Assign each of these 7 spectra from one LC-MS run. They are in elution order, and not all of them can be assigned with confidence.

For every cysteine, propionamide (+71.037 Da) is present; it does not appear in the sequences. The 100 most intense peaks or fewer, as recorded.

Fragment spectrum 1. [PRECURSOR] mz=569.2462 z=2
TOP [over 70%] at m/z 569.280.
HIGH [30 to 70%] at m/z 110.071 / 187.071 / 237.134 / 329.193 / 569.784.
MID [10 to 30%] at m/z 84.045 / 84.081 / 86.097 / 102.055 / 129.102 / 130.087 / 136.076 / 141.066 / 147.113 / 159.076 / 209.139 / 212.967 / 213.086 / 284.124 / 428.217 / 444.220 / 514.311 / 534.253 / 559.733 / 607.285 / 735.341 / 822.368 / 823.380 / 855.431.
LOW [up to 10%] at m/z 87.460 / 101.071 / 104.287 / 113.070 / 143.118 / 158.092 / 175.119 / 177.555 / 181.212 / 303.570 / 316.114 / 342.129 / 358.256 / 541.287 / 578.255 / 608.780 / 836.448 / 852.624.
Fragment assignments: 175.119 [y1+ +R], 329.193 [y3+ +GP], 444.220 [y4+ +D], 607.285 [y5+ +Y], 735.341 [y7+ +GA], 822.368 [y8+ +S], 187.071 [b2+ +GE], 316.114 [b3+ +E], 158.092 [y1-NH3+], 159.076 [a2+], 84.045 [immonium E-H2O], 102.055 [immonium E], 136.076 [immonium Y]
Top hit: GEESGAYDGPR
Reliability: 0.99
Error: +3.9 ppm
Protein's organism: Bos taurus

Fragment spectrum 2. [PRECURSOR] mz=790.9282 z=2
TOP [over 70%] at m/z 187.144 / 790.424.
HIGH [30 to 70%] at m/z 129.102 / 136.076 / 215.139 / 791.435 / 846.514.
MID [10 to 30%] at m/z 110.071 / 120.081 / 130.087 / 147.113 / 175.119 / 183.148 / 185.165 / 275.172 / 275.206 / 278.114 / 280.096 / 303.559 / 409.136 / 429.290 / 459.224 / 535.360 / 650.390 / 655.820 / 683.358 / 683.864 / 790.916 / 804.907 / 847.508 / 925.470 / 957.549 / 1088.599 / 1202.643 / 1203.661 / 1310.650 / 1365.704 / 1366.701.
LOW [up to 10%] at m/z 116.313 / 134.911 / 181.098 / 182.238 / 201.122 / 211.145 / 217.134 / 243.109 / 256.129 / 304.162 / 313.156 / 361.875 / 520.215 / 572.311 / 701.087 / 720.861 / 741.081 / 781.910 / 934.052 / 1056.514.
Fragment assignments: 147.113 [y1+ +K], 275.206 [y2+ +K], 535.360 [y4+ +FL], 650.390 [y5+ +D], 846.514 [y7+ +PV], 1088.599 [y9+ +NQ], 1202.643 [y10+ +N], 1365.704 [y11+ +Y], 683.358 [y11++], 215.139 [b2+ +TL], 129.102 [y1-H2O+], 130.087 [y1-NH3+], 957.549 [y8-NH3+], 187.144 [a2+], 781.910 [precursor-NH3++], 790.424 [precursor++], 243.109 [internal NQ], 278.114 [internal YN], 459.224 [internal PVDF], 520.215 [internal YNNQ], 572.311 [internal PVDFL], 120.081 [immonium F], 136.076 [immonium Y], 683.864 [y11++ M+1], 1366.701 [y11+ M+1]
Top hit: TLYNNQPVDFLKK as its M+1 isotope
Reliability: 0.99
Protein's organism: Bos taurus

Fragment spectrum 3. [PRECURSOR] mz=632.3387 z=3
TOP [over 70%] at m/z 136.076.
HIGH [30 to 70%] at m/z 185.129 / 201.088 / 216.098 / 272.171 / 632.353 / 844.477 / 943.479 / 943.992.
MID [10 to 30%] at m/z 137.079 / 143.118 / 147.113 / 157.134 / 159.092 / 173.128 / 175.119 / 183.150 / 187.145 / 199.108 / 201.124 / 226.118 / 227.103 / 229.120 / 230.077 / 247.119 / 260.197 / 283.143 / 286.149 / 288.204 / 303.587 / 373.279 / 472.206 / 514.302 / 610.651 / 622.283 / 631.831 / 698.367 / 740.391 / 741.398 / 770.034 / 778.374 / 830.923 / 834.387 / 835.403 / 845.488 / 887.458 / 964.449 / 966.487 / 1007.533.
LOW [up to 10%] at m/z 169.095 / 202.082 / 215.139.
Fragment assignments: 147.113 [y1+ +K], 260.197 [y2+ +L], 373.279 [y3+ +L], 187.145 [y3++], 844.477 [y8+], 1007.533 [y9+ +Y], 514.302 [b5+], 740.391 [b7+ +PE], 887.458 [b8+ +F], 830.923 [y15-H2O++], 199.108 [b2-NH3+], 136.076 [immonium Y], 137.079 [immonium Y M+1], 741.398 [b7+ M+1]
Top hit: KSQGIPEFYGDDIALLK as its M+1 isotope
Reliability: 0.90
Protein's organism: Bos taurus

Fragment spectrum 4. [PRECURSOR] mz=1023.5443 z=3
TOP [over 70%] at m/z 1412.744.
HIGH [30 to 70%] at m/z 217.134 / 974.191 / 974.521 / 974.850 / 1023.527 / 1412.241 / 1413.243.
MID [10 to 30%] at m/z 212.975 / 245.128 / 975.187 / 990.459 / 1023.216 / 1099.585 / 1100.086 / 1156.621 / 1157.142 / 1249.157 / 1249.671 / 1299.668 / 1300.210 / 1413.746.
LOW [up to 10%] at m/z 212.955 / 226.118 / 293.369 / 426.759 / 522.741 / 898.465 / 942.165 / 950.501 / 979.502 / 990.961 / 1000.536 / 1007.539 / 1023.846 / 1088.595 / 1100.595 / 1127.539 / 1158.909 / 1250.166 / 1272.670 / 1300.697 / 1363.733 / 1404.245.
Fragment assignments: 1088.595 [y10+], 1272.670 [y12+ +PS], 1099.585 [y21++], 1249.157 [y23++ +WL], 1299.668 [y24++ +T], 1363.733 [y25++ +Q], 1412.241 [y26++ +P], 245.128 [b2+ +FP], 898.465 [b16++], 217.134 [a2+], 226.118 [internal PQ], 1100.086 [y21++ M+1], 1100.595 [y21++ M+2], 1412.744 [y26++ M+1], 1413.243 [y26++ M+2], 1413.746 [y26++ M+3]
Top hit: FPPQTWLSVLRPSSQAPSGLLSLEAEEK as its M+1 isotope
Reliability: 0.90
Protein's organism: Bos taurus

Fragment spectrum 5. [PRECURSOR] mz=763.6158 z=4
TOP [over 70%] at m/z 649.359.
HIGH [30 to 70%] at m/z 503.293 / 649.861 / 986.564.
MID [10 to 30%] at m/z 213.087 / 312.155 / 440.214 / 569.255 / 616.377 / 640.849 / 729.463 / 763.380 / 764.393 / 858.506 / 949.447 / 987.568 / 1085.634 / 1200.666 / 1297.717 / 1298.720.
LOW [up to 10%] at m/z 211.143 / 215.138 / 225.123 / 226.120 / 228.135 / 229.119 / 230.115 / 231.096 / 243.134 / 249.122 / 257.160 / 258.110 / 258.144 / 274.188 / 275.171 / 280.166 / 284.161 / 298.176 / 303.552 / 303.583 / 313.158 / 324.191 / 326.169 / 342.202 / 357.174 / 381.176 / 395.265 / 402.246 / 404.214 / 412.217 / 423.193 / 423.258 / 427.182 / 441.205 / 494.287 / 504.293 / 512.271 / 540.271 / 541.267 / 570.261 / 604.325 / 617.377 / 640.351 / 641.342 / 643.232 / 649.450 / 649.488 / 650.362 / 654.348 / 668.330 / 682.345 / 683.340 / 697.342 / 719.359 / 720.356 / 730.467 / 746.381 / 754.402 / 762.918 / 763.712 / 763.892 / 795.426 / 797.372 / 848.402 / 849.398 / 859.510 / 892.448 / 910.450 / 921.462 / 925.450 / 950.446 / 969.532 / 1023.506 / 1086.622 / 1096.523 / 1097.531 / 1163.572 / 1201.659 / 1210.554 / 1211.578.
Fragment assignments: 275.171 [y2+ +QK], 404.214 [y3+ +E], 604.325 [y5+ +TV], 719.359 [y6+ +D], 848.402 [y7+ +E], 949.447 [y8+ +T], 1096.523 [y9+ +F], 1210.554 [y10+ +N], 243.134 [b2+ +EL], 342.202 [b3+ +V], 257.160 [y2-H2O+], 258.144 [y2-NH3+], 225.123 [b2-H2O+], 324.191 [b3-H2O+], 423.258 [b4-H2O+], 215.138 [a2+], 720.356 [y6+ M+1], 849.398 [y7+ M+1], 950.446 [y8+ M+1], 1097.531 [y9+ M+1]
Top hit: ELVVAYGTTENSPVTFMNFTEDTVEQK as its M+2 isotope
Reliability: 0.85
Protein's organism: Bos taurus

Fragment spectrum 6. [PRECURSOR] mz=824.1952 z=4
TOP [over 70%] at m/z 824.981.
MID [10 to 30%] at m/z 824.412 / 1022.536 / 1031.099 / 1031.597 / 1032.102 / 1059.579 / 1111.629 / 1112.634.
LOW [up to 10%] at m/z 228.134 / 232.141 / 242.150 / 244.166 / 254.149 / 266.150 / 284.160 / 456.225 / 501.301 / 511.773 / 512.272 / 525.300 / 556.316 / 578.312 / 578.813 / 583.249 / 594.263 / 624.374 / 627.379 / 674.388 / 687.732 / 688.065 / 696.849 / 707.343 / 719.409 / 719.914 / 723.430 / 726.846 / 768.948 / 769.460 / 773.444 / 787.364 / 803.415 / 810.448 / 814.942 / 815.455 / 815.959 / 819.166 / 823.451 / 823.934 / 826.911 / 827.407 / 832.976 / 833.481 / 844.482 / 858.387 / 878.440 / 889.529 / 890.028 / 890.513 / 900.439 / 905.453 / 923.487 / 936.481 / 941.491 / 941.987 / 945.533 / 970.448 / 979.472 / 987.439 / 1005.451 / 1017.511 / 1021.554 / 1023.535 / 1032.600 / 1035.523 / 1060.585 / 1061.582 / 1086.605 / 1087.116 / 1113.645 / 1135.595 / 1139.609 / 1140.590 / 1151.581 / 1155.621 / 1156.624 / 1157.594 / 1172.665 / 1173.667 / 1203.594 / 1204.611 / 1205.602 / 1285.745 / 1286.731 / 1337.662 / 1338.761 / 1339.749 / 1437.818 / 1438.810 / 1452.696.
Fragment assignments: 1111.629 [y9+], 556.316 [y9++], 1338.761 [y11+ +NL], 1437.818 [y12+ +V], 719.409 [y12++], 768.948 [y13++ +V], 832.976 [y14++ +Q], 889.529 [y15++ +L], 1031.099 [y18++ +PSV], 687.732 [y18+++], 1021.554 [y27+++], 1005.451 [b9+], 1086.605 [y19-NH3++], 787.364 [b7-H2O+], 858.387 [b8-H2O+], 987.439 [b9-H2O+], 266.150 [internal PSV-H2O], 284.160 [internal PSV], 525.300 [internal PSVLQ], 624.374 [internal PSVLQV], 688.065 [y18+++ M+1], 719.914 [y12++ M+1], 833.481 [y14++ M+1], 890.028 [y15++ M+1], 1031.597 [y18++ M+1], 1032.102 [y18++ M+2], 1032.600 [y18++ M+3], 1087.116 [y19-NH3++ M+1], 1112.634 [y9+ M+1], 1113.645 [y9+ M+2], 1438.810 [y12+ M+1]
Top hit: ETWTTSVAEVQPSVLQVVNLPLVERPVCK as its M+1 isotope
Reliability: 0.85
Protein's organism: Bos taurus

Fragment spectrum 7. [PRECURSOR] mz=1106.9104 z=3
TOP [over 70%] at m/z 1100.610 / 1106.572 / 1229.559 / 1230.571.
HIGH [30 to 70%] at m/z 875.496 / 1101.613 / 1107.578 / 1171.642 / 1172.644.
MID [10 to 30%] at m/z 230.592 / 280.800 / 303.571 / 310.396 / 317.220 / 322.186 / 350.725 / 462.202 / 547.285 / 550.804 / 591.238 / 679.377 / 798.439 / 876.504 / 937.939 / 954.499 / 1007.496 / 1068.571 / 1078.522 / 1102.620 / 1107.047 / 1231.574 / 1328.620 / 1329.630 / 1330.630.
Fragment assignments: 317.220 [y3+ +GLK], 679.377 [y7+], 875.496 [y9+ +PV], 1100.610 [y11+ +PQ], 550.804 [y11++], 1171.642 [y12+ +A], 462.202 [b4+], 591.238 [b5+ +E], 1007.496 [b9+], 1078.522 [b10+ +A], 798.439 [y16-H2O++], 876.504 [y9+ M+1], 1101.613 [y11+ M+1], 1102.620 [y11+ M+2], 1172.644 [y12+ M+1]
Top hit: DAFQEVFGLAVVLGEAGQSNIAPQPVGYAAGLK as its M+2 isotope
Reliability: 0.60
Next best: DAFQEVFGLAVVLGEAGQSN(+0.98)IAPQPVGYAAGLK as its M+1 isotope (0.20); DAFQEVFGLAVVLGEAGQ(+0.98)SNIAPQPVGYAAGLK as its M+1 isotope (0.05)
Protein's organism: Bos taurus

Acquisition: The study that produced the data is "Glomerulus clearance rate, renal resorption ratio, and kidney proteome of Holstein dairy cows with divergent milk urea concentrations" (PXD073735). The sample is from Bos taurus. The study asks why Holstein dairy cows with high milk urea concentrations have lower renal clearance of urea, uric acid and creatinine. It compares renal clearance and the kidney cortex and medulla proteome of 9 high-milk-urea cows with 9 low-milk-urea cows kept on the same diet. Recorded for this sample: strain: German Holstein; material: kidney cortex and medulla; medium: total mixed ration, 15% crude protein. Digestion enzyme: trypsin. Instrument used: Q Exactive HF.